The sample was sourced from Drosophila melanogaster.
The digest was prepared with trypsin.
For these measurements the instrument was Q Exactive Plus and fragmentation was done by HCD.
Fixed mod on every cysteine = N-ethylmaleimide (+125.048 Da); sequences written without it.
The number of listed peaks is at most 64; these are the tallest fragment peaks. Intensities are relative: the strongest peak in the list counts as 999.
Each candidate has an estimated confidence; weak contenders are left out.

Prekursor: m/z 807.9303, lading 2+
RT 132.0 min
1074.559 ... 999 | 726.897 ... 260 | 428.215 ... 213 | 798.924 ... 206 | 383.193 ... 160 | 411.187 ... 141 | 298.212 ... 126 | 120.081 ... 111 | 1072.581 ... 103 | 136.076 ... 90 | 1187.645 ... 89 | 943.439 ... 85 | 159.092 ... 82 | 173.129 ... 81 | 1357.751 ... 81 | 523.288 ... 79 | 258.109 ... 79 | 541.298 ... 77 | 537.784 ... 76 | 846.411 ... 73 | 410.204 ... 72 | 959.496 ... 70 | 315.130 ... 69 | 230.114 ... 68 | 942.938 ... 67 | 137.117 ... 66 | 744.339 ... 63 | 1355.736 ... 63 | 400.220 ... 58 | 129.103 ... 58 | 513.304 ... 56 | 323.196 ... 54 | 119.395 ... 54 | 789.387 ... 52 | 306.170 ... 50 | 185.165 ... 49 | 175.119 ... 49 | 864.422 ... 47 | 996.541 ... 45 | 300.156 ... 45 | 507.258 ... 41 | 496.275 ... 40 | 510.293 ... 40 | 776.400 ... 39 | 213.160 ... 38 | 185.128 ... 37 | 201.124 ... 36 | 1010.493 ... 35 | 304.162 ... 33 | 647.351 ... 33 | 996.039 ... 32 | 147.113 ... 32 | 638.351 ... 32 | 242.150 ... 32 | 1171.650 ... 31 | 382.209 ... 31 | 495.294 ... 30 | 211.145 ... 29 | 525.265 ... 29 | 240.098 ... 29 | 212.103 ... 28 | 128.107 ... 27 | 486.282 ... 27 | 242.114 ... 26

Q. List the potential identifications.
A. QEGLIPLNFVAEER
Confidence in the match: 99%

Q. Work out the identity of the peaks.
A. {"120.081": "imm F", "175.119": "y1", "211.145": "int(IP)", "230.114": "a2", "240.098": "b2-H2O", "258.109": "b2", "300.156": "int(EGL)", "304.162": "y2", "315.130": "b3", "400.220": "a4", "410.204": "b4-H2O", "411.187": "b4-NH3", "428.215": "b4", "513.304": "a5", "523.288": "b5-H2O", "537.784": "y9(2+)", "541.298": "b5", "638.351": "b6", "798.924": "parent-H2O(2+)", "846.411": "y7-H2O", "864.422": "y7", "959.496": "y8-H2O", "1074.559": "y9", "1187.645": "y10", "1357.751": "y12"}

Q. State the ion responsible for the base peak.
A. mz=1074.559; ion=y9; description=the last 9 residues (PLNFVAEER), charge 1+